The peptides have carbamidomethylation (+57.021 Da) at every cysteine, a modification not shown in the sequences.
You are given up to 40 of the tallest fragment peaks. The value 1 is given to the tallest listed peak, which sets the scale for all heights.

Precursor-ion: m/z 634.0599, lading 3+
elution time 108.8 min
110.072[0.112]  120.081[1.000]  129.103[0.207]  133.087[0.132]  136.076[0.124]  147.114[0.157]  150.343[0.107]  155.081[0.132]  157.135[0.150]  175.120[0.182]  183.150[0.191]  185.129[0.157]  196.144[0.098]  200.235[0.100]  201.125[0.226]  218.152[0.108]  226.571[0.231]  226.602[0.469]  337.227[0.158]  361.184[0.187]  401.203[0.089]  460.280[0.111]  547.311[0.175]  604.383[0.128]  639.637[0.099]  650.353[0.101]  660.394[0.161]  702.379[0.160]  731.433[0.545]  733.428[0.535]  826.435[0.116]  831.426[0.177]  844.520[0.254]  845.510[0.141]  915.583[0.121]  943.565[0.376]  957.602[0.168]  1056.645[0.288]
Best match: QILPGLE[-18.0106]PLLLALSEIAK (confidence 75%)
Measured neutral mass: 1899.158 Da
Explained peaks: 147.114 [y1], 218.152 [y2], 460.280 [y4], 547.311 [y5], 660.394 [y6], 731.433 [y7], 844.520 [y8], 957.602 [y9], 733.428 [b7], 943.565 [b9], 1056.645 [b10], 129.103 [y1-H2O], 201.125 [y2-NH3], 337.227 [b3-H2O], 604.383 [b6-H2O], 155.081 [int PG], 157.135 [int LA-CO], 185.129 [int LA], 401.203 [int ALSE]

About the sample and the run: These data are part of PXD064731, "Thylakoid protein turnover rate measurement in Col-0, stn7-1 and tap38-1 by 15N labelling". Derived from Arabidopsis thaliana. Conditions of this sample: strain: Col-0; genotype: wild type; treatment: 15N metabolic labelling. Enzyme used for proteolysis: trypsin. Instrument: Orbitrap Exploris 240 (fragmentation by HCD).